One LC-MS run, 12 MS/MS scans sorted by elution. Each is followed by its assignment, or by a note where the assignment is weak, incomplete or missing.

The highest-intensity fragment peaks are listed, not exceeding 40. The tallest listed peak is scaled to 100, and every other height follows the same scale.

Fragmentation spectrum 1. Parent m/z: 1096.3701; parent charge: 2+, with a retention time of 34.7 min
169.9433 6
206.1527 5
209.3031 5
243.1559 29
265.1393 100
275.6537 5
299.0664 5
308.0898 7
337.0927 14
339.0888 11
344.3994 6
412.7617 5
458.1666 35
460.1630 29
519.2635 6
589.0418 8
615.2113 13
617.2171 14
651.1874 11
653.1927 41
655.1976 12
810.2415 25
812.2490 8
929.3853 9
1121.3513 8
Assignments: none
Assignment: unknown

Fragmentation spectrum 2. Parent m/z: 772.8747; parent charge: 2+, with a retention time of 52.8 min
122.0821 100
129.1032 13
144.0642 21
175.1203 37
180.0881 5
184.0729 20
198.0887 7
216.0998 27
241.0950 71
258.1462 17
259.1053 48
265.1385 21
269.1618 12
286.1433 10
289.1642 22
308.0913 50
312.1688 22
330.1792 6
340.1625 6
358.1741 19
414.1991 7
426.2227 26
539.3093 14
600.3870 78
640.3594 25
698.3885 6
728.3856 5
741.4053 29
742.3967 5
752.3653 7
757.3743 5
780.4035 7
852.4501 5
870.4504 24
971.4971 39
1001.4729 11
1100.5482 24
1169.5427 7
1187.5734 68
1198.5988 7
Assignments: none
Assignment: none found

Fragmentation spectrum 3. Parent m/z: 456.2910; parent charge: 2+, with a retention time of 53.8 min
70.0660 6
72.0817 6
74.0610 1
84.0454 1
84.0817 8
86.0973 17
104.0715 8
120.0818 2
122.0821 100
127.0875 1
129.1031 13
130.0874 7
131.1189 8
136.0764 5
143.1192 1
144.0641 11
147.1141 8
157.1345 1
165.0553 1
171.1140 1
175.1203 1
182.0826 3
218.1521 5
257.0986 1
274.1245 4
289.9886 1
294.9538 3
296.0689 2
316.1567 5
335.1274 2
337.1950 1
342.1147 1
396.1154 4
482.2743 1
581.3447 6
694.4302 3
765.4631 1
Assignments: 147.1141 [y1 +K]; 218.1521 [y2 +A]; 482.2743 [b4]; 581.3447 [b5 +V]; 694.4302 [b6 +I]; 765.4631 [b7 +A]; 129.1031 [y1-18]; 130.0874 [y1-17]; 70.0660 [imm. P]; 72.0817 [imm. V]; 84.0817 [imm. K-17]; 86.0973 [imm. L/I]
Assignment: RPDLVIAK (prob. 75%)

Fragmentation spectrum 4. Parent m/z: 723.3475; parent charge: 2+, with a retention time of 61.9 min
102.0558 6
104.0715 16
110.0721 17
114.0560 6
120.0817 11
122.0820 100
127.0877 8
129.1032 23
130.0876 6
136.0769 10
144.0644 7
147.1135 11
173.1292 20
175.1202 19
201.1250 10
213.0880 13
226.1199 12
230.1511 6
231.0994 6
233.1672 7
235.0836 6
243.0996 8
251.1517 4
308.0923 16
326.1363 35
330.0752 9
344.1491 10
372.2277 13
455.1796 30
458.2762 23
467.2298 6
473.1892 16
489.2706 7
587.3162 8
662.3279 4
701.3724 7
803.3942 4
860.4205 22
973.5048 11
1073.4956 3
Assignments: none
Assignment: no reliable match

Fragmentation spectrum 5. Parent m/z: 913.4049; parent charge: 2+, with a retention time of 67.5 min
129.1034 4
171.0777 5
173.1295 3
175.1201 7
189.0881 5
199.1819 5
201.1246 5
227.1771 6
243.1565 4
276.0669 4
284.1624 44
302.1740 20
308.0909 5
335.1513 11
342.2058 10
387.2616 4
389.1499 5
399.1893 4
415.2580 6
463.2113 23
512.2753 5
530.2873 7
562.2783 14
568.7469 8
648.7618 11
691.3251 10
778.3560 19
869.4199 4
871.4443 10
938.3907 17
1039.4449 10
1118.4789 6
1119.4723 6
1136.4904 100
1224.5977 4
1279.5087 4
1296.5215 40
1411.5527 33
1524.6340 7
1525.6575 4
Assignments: none
Assignment: unassigned

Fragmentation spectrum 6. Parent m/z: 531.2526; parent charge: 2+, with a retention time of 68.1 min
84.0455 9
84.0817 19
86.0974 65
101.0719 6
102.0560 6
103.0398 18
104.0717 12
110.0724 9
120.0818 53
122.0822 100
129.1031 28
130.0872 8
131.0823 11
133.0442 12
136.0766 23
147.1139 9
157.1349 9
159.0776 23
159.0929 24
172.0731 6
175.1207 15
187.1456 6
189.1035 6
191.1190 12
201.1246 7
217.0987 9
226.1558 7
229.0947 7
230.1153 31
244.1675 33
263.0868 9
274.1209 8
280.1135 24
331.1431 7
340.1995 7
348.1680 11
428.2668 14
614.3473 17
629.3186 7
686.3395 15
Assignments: none
Assignment: unknown

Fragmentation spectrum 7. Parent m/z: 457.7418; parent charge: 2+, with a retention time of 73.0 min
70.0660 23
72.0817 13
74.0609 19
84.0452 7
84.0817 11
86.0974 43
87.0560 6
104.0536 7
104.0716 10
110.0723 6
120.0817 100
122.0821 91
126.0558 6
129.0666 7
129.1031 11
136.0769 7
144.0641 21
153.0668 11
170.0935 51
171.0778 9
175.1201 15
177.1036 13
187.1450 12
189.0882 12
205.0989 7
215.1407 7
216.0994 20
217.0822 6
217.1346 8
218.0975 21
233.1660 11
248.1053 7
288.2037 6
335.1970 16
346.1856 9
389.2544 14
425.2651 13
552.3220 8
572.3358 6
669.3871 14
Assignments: 175.1201 [y1 +R]; 288.2037 [y2 +I]; 425.2651 [y3 +H]; 572.3358 [y4 +F]; 669.3871 [y5 +P]; 335.1970 [y5^2]; 87.0560 [a1]; 218.0975 [a2]; 70.0660 [imm. P]; 86.0974 [imm. L/I]; 104.0536 [imm. M]; 110.0723 [imm. H]; 120.0817 [imm. F]
Assignment: NMPFHIR (prob. 90%)
Calculated monoisotopic mass: 913.4592 Da

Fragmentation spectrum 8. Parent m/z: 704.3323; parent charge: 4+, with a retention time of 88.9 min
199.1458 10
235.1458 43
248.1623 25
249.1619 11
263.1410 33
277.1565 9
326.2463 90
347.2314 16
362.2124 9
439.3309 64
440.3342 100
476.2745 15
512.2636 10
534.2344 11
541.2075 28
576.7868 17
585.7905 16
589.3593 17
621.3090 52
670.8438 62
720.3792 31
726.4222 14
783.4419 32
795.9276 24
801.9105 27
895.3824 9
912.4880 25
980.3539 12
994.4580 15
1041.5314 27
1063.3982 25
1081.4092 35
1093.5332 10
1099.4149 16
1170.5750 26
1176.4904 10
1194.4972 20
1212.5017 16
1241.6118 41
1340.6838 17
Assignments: none
Assignment: none found

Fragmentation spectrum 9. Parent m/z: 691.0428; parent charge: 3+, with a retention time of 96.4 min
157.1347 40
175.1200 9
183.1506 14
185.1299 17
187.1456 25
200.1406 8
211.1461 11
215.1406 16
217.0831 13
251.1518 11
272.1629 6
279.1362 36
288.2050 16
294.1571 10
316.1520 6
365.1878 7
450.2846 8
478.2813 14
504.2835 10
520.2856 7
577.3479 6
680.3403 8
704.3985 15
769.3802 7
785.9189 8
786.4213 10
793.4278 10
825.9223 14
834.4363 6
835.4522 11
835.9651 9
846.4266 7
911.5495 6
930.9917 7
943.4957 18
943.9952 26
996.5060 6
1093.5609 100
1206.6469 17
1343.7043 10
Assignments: none
Assignment: no peptide assigned

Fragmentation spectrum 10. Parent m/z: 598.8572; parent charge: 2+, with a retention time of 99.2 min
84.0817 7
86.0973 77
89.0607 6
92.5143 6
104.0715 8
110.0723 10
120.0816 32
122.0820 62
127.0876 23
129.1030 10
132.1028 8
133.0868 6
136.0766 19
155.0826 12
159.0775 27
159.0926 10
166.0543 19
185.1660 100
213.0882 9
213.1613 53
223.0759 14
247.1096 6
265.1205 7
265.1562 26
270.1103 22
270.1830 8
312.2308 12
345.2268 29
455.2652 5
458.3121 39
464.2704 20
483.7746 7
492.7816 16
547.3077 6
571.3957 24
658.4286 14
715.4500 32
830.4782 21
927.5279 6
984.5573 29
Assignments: none
Assignment: not identified

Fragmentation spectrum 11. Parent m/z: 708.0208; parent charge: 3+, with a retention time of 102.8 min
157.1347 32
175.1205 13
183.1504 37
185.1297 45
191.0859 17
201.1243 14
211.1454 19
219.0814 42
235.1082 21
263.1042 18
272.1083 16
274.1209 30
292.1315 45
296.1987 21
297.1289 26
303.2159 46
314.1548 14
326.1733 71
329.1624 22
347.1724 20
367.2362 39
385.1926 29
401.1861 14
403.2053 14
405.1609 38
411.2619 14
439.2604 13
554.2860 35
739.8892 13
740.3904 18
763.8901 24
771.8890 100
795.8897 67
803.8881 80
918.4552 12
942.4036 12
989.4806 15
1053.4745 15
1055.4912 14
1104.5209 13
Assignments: 303.2159 [y2 +RK]; 803.8881 [y14^2]; 185.1297 [b2 +IA]; 403.2053 [b4 +MS]; 918.4552 [y8-64]; 1104.5209 [y10-64]; 771.8890 [y14-64^2]; 385.1926 [b4-18]; 157.1347 [a2]; 326.1733 [int PID]; 411.2619 [int SIPI]; 439.2604 [int IPID]; 554.2860 [int PIDID]
Assignment: IAMSIPIDIDAGM[Oxidation]NM[Oxidation]VDRK (prob. 85%)
Calculated monoisotopic mass: 2121.0268 Da

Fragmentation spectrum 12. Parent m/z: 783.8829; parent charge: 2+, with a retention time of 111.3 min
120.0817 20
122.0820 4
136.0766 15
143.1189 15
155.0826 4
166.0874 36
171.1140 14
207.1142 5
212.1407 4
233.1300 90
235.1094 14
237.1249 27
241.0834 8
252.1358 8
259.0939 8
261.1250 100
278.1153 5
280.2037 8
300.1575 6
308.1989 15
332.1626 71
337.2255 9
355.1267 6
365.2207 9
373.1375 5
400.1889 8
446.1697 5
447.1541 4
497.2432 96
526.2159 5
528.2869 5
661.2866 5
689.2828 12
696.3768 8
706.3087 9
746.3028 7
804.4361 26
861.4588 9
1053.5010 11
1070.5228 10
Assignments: none
Assignment: not identified

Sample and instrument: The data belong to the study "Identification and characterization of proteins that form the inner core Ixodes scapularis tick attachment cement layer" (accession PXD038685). The study's record names Ixodes scapularis and Oryctolagus cuniculus. Sample details: extract: urea protein extract, trypsin digest. Peptides were generated by digestion with trypsin. The mass spectrometer used for acquisition was Q Exactive HF.